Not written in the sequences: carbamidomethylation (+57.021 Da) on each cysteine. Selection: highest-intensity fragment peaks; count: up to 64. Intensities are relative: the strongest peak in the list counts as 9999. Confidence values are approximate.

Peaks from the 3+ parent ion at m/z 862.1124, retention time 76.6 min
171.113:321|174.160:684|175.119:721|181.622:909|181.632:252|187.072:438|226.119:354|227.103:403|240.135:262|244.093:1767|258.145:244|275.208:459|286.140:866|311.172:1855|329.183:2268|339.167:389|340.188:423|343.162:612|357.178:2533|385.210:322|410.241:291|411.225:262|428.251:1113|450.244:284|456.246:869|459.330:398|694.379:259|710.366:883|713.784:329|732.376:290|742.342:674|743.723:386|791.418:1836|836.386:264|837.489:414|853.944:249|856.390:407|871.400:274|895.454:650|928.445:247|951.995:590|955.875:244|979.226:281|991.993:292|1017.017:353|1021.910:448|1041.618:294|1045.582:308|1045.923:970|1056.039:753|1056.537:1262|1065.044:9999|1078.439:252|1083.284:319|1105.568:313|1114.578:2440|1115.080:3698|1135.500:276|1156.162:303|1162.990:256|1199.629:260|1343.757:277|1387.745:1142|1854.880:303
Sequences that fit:
1. ADGIVPEIWTDGPKDTSVEDALKK (prob. 0.90)
Elemental formula: C114H182N28O40; Calculated monoisotopic mass: 2583.3068 Da; Error: +3.3 ppm; Share of listed intensity explained: 66%; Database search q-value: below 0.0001; From protein: Large ribosomal subunit protein uL24m (Mrpl24, G3HG71); Residues: 162-185; Precursor neutral mass: 2583.315 Da
Peaks accounted for:
| m/z | ion |
|---|---|
| 171.113 | int(GI) |
| 187.072 | b_2 |
| 227.103 | int(PE) |
| 244.093 | b_3 |
| 275.208 | y_2 |
| 286.140 | int(DGI) |
| 329.183 | a_4 |
| 339.167 | b_4-H2O |
| 340.188 | int(PEI) |
| 357.178 | b_4 |
| 385.210 | int(DGIV) |
| 428.251 | a_5 |
| 456.246 | b_5 |
| 459.330 | y_4 |
| 694.379 | y_13++ |
| 742.342 | int(PEIWTD) |
| 895.454 | y_16++ |
| 951.995 | y_17++ |
| 1056.039 | y_19-H2O++ |
| 1056.537 | y_19-NH3++ |
| 1065.044 | y_19++ |
| 1105.568 | y_10 |
| 1114.578 | y_20++ |
| 1115.080 | y_20++ M+1 |
| 1199.629 | y_22++ |
| 1387.745 | y_13 |

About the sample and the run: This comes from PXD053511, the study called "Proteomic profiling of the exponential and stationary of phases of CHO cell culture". Taxonomy: Cricetulus griseus. The digestion used trypsin. Acquisition: HCD on Orbitrap Eclipse.